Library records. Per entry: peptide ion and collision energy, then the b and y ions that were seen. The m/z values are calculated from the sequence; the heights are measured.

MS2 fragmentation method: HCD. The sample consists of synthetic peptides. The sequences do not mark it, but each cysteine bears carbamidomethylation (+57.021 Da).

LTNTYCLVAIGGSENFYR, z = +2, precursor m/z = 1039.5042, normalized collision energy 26
	175.12|3 "y1"
	338.18|4 "y2"
	430.23|6 "b4"
	485.25|2 "y3"
	593.29|4 "b5"
	599.29|4 "y4"
	728.34|2 "y5"
	753.32|4 "b6"
	815.37|4 "y6"
	866.41|5 "b7"
	872.39|18 "y7"
	929.41|100 "y8"
	965.48|12 "b8"
	1036.51|14 "b9"
	1042.50|32 "y9"
	1113.53|65 "y10"
	1149.60|11 "b10"
	1206.62|3 "b11"
	1212.60|22 "y11"
	1325.68|10 "y12"
	1485.72|15 "y13"
	1648.78|4 "y14"

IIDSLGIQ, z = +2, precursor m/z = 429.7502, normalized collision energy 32
	147.08|29 "y1"
	227.18|28 "b2"
	260.16|3 "y2"
	342.20|18 "b3"
	517.30|46 "y5"
	599.34|25 "b6"
	632.33|100 "y6"
	745.41|31 "y7"

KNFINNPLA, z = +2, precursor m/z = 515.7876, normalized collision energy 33
	203.14|2 "y2"
	243.15|2 "b2"
	300.19|13 "y3"
	309.17|3 "b5^2"
	366.20|22 "b6^2"
	390.21|4 "b3"
	414.23|2 "y4"
	414.72|3 "b7^2"
	503.30|8 "b4"
	617.34|15 "b5"
	731.38|100 "b6"

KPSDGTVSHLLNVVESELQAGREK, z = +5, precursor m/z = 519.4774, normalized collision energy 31
	147.11|12 "y1"
	226.15|4 "b2"
	280.66|2 "y5^2"
	313.19|2 "b3"
	344.69|3 "y6^2"
	401.23|9 "y7^2"
	428.21|3 "b4"
	455.22|19 "b9^2"
	489.28|14 "y4"
	509.27|32 "y9^2"
	511.77|25 "b10^2"
	526.28|3 "b15^3"
	560.32|29 "y5"
	562.31|2 "y15^3"
	568.31|26 "b11^2"
	573.79|80 "y10^2"
	586.28|5 "b6"
	623.33|19 "y11^2"
	625.33|100 "b12^2"
	674.86|59 "b13^2"
	685.35|2 "b7"
	688.37|28 "y6"
	724.40|3 "b14^2"
	772.38|4 "b8"
	801.46|12 "y7"
	909.44|5 "b9"
	930.50|4 "y8"
	1017.53|3 "y9"

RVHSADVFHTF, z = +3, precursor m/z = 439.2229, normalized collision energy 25
	166.09|100 "y1"
	197.12|29 "b3^2"
	240.64|40 "b4^2"
	267.13|31 "y2"
	276.16|21 "b5^2"
	333.67|40 "b6^2"
	383.20|21 "b7^2"
	393.24|45 "b3"
	404.19|12 "y3"
	456.74|10 "b8^2"
	480.27|7 "b4"
	525.27|24 "b9^2"
	551.26|12 "y4"
	575.79|12 "b10^2"
	666.33|14 "b6"
	765.36|40 "y6"
	836.39|10 "y7"
	912.47|31 "b8"
	923.43|5 "y8"

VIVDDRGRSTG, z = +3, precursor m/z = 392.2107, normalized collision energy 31
	177.09|1 "y2"
	213.16|6 "b2"
	317.17|18 "y6^2"
	374.69|73 "y7^2"
	432.20|10 "y8^2"
	477.24|3 "y5"
	481.74|100 "y9^2"
	538.28|67 "y10^2"

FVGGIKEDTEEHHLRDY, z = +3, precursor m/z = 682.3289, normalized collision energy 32
	182.08|3 "y1"
	247.14|50 "b2"
	297.11|2 "y2"
	304.17|9 "b3"
	352.18|27 "y5^2"
	361.19|16 "b4"
	420.71|39 "y6^2"
	453.21|27 "y3"
	474.27|3 "b5"
	485.23|9 "y7^2"
	549.75|2 "y8^2"
	566.29|47 "y4"
	600.28|100 "y9^2"
	657.79|10 "y10^2"
	671.82|5 "b12^2"
	703.35|65 "y5"
	722.31|18 "y11^2"
	731.41|2 "b7"
	740.35|3 "b13^2"
	786.36|43 "y12^2"
	840.41|21 "y6"
	842.90|7 "y13^2"
	846.44|6 "b8"
	871.41|9 "y14^2"
	899.92|97 "y15^2"
	947.48|1 "b9"
	949.46|9 "y16^2"
	969.45|8 "y7"
	1076.53|3 "b10"
	1098.50|4 "y8"
	1199.54|9 "y9"
	1205.57|7 "b11"
	1314.57|10 "y10"
	1342.63|3 "b12"
	1443.61|9 "y11"
	1571.71|2 "y12"

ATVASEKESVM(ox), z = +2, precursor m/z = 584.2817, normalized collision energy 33
	166.05|100 "y1"
	173.09|46 "b2"
	265.12|14 "y2"
	272.16|24 "b3"
	343.20|13 "b4"
	352.15|4 "y3"
	413.19|2 "y7^2"
	430.23|1 "b5"
	481.20|5 "y4"
	498.24|2 "y9^2"
	559.27|1 "b6"
	609.29|18 "y5"
	738.33|13 "y6"
	816.41|5 "b8"
	825.37|60 "y7"
	896.40|61 "y8"
	903.44|7 "b9"
	995.47|14 "y9"
	1002.51|4 "b10"

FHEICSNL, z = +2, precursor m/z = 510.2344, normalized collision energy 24
	132.10|71 "y1"
	246.14|23 "y2"
	285.13|12 "b2"
	333.18|10 "y3"
	344.15|22 "b5^2"
	387.67|10 "b6^2"
	414.18|21 "b3"
	444.69|25 "b7^2"
	493.21|11 "y4"
	527.26|51 "b4"
	687.29|76 "b5"
	774.32|33 "b6"
	888.37|100 "b7"

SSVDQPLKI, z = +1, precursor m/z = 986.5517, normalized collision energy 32
	175.07|7 "b2"
	260.20|45 "y2"
	274.14|6 "b3"
	373.28|8 "y3"
	389.17|22 "b4"
	470.33|100 "y4"
	517.23|17 "b5"
	598.39|9 "y5"
	614.28|10 "b6"
	713.42|8 "y6"
	727.36|10 "b7"
	812.49|2 "y7"
	855.46|4 "b8"

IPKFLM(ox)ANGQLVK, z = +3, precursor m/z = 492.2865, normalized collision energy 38
	147.11|100 "y1"
	211.14|6 "b2"
	244.17|6 "y4^2"
	246.18|41 "y2"
	339.24|2 "b3"
	359.27|21 "y3"
	365.22|2 "y7^2"
	438.73|4 "y8^2"
	486.31|16 "b4"
	487.32|8 "y4"
	494.77|1 "b9^2"
	495.28|4 "y9^2"
	544.35|32 "y5"
	558.80|1 "b10^2"
	599.39|2 "b5"
	632.86|10 "y11^2"
	658.39|19 "y6"
	681.38|17 "y12^2"
	729.43|26 "y7"
	746.43|3 "b6"
	876.46|13 "y8"
	988.53|1 "b9"
	989.54|10 "y9"
	1116.59|8 "b10"
	1136.61|14 "y10"

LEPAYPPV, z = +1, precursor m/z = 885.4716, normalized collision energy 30
	215.14|23 "y2"
	243.13|3 "b2"
	312.19|100 "y3"
	340.19|3 "b3"
	411.22|3 "b4"
	475.26|5 "y4"
	546.29|4 "y5"
	574.29|5 "b5"
	643.34|7 "y6"
	671.34|2 "b6"